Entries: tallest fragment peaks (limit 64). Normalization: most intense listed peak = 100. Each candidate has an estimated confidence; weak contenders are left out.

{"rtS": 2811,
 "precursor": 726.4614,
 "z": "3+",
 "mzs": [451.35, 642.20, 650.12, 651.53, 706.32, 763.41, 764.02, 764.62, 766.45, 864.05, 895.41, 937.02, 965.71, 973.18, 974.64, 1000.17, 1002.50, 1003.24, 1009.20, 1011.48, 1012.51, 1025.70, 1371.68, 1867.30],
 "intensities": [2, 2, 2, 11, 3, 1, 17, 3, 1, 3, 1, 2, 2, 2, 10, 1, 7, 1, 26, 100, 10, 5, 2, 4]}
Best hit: (+304.21)-K(+304.21)LK(+304.21)EDAEK(+304.21)
Probability correct: 0.55
Lower-ranked matches: (+304.21)-K(+304.21)K(+304.21)LEDAEK(+304.21) 0.35
Neutral mass: 2176.362 Da
Explained peaks (first sequence): y1 451.35 | b3^2+ 642.20 | y3 651.53 | b4^2+ 706.32 | b5^2+ 764.02 | y4 766.45 | b7^2+ 864.05 | y5 895.41

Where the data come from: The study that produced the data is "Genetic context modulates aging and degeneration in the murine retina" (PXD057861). Source species: Mus musculus. Sample conditions: material: retina; mixed conditions: nine mouse strains at 4, 12 and 18 months, both sexes, plus pooled carrier channel. Proteins were digested with trypsin. Mass spectrometer Orbitrap Eclipse, fragmentation CID. Fragment m/z values are accurate only to about 0.5.